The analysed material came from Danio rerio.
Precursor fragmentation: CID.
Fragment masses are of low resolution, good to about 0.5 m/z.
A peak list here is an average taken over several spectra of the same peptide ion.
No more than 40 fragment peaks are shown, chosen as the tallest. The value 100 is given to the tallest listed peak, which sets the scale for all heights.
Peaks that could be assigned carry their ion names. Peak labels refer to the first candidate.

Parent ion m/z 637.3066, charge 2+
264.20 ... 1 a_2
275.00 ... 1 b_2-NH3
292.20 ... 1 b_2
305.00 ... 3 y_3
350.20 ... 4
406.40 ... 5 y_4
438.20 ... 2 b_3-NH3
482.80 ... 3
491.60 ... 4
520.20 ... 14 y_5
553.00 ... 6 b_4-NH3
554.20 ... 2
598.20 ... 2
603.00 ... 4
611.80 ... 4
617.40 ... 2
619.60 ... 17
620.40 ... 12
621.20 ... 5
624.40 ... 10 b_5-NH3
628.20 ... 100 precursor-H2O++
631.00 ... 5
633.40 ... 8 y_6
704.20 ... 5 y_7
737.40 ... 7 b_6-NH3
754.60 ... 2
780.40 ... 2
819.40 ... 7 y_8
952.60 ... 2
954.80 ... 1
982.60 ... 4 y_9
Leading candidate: QYYDALNTTGK
P(correct): 99%
Other possibilities: nothing close
Bonds covered: 7 of 10